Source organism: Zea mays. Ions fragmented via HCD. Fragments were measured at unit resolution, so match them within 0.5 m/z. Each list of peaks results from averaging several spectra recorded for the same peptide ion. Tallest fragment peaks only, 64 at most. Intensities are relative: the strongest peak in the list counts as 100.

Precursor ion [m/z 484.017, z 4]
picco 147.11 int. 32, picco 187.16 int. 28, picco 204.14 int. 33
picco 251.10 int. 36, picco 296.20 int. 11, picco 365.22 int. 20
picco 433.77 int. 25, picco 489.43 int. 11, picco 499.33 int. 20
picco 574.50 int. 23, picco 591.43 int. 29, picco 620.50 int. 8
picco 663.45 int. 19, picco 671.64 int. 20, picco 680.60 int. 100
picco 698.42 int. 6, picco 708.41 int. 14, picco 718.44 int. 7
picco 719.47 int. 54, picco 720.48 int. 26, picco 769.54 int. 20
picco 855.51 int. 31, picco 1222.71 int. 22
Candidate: IVFTIHNLEFGAHHIGK
Assignment confidence: fairly high, 90%
Close rivals: n/a
Share of listed intensity explained: 69%; Bonds covered: 7 of 16; Order not fixed by the main ion series: I1-I5, N7-E9, G11-A12, H13-I15
Labelled peaks:
147.11: y1 +K
204.14: y2 +G
591.43: y5 +HHI
296.20: y5²⁺
719.47: y7 +GA
433.77: y8²⁺ +F
1222.71: y11 +NLE
680.60: y12²⁺ +H
187.16: y2-NH3
489.43: y9-H2O²⁺
574.50: b5 or y15³⁺
671.64: y12-H2O²⁺ or b12²⁺
720.48: y7+i